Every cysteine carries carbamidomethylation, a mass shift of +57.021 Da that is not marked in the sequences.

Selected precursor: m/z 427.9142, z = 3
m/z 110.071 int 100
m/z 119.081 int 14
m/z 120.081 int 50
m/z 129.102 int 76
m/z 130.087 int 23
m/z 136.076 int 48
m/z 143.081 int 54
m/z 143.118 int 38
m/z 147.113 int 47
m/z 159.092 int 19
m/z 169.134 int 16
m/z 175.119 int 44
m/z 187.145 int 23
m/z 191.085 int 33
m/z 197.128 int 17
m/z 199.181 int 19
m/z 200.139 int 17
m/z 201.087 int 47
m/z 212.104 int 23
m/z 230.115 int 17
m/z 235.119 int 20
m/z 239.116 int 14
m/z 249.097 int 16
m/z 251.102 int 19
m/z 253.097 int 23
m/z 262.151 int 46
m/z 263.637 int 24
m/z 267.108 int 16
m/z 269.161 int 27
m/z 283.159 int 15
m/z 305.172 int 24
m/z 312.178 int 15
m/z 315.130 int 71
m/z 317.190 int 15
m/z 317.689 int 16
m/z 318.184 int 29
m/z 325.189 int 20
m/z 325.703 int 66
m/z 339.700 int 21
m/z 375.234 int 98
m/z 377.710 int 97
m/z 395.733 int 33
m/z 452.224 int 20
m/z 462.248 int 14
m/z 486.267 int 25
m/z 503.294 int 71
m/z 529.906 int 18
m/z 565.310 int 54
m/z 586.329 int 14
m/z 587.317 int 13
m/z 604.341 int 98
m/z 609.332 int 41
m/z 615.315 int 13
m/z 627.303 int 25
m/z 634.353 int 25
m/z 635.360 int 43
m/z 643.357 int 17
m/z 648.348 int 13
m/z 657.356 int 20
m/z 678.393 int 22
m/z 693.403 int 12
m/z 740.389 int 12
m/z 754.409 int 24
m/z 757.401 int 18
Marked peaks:
- y1, 175.119
- y2, 262.151
- y3, 375.234
- y4, 503.294
- y5, 604.341
- b4, 452.224
- b5, 565.310
- b5(2+), 283.159
- b6, 678.393
- b6(2+), 339.700
- y4-17, 486.267
- y5-18, 586.329
- y5-17, 587.317
- b3-18, 305.172
- imm. H, 110.071
Ranked matches:
1. GKHELITQLSR (prob. 99%)
Modifications: none
Formula: C55H96N18O17
Calculated mass: 1280.7201 Da
Intensity explained: 32%
Backbone bonds with an ion: 7 of 10
Order not fixed by the main ion series: G1-E4

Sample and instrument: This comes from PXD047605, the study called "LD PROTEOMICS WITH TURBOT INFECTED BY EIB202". Material from Scophthalmus maximus was analysed. Turbot were injected intraperitoneally with PBS, live Edwardsiella piscicida EIB202, or inactivated EIB202 to test how immune stimulation changes the liver lipid droplet proteome. Liver lipid droplets were isolated 48 hours after injection and analysed by label-free quantitative proteomics. Protein digestion was performed with trypsin. The peptide ions were fragmented by HCD; the mass spectrometer was Q Exactive HF.